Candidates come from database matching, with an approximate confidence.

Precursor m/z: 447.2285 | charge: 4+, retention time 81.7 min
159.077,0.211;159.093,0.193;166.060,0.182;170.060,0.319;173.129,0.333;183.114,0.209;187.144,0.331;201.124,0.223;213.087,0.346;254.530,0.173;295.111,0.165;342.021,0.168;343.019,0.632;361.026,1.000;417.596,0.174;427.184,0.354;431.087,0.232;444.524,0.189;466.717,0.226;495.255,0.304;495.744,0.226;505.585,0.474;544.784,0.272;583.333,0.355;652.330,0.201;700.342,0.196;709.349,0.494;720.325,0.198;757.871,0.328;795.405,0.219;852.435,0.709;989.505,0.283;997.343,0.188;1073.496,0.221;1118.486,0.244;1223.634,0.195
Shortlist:
#1 ISAPDVDVHGPDWHLK (0.99)
Chemical formula: C81H120N22O24; Mass error: +0.2 ppm; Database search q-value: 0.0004; From protein: AHNAK nucleoprotein (Ahnak, E9Q616); Taxon: Mus musculus
Peak assignments: 583.33 (y4), 795.41 (y6), 852.44 (y7), 989.51 (y8), 495.26 (y8++), 544.78 (y9++), 709.35 (y12++), 757.87 (y13++), 505.59 (y13+++), 201.12 (b2), 700.34 (y12-H2O++), 183.11 (b2-H2O), 173.13 (a2), 159.08 (int. SA), 213.09 (int. PD), 427.18 (int. PDVD), 159.09 (W immonium)

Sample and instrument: The sample was taken from Mus musculus. The peptides result from digestion with trypsin. The instrument in this experiment was Orbitrap Exploris 480; ions were fragmented by HCD.